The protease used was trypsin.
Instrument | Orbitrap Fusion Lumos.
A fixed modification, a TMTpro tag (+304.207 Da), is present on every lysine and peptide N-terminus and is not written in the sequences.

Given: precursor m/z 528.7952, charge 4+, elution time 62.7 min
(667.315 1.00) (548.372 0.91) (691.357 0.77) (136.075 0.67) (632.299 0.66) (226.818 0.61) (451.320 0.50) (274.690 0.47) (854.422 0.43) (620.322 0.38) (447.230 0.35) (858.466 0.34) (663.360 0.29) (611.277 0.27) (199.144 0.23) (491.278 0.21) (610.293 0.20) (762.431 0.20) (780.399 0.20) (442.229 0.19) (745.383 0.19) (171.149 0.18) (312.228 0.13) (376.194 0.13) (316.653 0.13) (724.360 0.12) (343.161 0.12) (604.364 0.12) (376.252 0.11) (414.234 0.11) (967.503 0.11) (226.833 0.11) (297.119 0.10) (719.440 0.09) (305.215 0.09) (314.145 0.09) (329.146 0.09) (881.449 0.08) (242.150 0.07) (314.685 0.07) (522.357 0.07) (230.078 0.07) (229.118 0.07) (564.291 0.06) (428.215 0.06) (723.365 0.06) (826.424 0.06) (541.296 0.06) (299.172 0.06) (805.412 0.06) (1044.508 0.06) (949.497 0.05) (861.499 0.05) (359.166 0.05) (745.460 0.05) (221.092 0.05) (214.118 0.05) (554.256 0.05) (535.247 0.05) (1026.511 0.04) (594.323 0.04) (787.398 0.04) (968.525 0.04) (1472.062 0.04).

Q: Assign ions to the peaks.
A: 451.320 [y(1) +K] | 548.372 [y(2) +P] | 274.690 [y(2)^2+] | 719.440 [y(4) +GN] | 376.252 [b(1) +A] | 491.278 [b(2) +N[Deamidated]] | 620.322 [b(3) +E] | 691.357 [b(4) +A] | 854.422 [b(5) +Y] | 967.503 [b(6) +L] | 949.497 [b(6)-H2O] | 663.360 [a(4)] | 826.424 [a(5)] | 299.172 [internal-LQG] | 314.145 [internal-QGQ] | 136.075 [imm(Y)] | 305.215 [cleaved tag]

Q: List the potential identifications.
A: AN[Deamidated]EAYLQGQLGNPK, 99%